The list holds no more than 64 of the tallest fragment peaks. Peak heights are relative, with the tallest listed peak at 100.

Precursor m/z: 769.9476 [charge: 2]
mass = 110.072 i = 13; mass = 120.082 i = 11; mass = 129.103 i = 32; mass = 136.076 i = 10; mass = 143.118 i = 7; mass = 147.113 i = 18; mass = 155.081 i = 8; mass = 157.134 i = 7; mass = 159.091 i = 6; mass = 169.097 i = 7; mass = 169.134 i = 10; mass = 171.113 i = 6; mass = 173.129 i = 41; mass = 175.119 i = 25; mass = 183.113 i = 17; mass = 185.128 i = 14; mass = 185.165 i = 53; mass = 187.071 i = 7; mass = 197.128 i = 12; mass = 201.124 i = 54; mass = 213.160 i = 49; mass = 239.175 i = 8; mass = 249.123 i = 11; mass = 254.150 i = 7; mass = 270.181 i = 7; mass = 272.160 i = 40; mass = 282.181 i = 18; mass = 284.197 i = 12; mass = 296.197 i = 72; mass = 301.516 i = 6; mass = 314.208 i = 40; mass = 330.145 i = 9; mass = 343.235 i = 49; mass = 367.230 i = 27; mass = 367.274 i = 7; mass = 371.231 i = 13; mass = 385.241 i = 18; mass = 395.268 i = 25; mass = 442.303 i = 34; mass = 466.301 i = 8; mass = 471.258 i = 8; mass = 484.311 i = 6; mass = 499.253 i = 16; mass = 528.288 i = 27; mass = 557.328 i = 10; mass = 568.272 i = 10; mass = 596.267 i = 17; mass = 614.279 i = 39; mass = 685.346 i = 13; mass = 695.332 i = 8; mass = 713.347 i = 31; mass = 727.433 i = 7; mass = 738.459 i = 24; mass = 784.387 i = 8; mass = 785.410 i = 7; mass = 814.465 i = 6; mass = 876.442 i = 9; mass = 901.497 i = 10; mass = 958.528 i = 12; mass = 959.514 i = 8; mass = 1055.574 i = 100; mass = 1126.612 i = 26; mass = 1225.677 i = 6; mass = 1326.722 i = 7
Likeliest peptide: LVTVAPGSSGIDVPVK (near certain, 99%)
Chemical formula: C69H119N17O22 | Monoisotopic mass: 1537.8716 Da | Mass error: +5.9 ppm | Cleavages seen: 12 of 15 | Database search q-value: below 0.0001 | Measured neutral mass: 1537.881 Da
Peak labels:
ion	m/z
y1-H2O	129.103
int(VA-CO)	143.118
y1	147.113
int(PG)	155.081
int(AP)	169.097
int(VP-CO)	169.134
int(VA)	171.113
int(VT-CO)	173.129
int(VT-H2O)	183.113
a2	185.165
int(VP)	197.128
int(VT)	201.124
b2	213.160
int(TVA-H2O)	254.150
int(TVA)	272.160
b3-H2O	296.197
b3	314.208
y3	343.235
int(VTVA)	371.231
b4-H2O	395.268
y4	442.303
b5-H2O	466.301
y10-NH3++	471.258
b5	484.311
int(PGSSGI)	499.253
y11++	528.288
y5	557.328
y7	727.433
y8	814.465
y9	901.497
y10	958.528
y11	1055.574
y12	1126.612
y13	1225.677
y14	1326.722

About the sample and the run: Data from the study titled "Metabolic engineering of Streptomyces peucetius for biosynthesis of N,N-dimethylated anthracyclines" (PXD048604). Taxonomy: Streptomyces peucetius subsp. caesius. The proteins underwent trypsin digestion. Data were collected with HCD fragmentation on Q Exactive HF.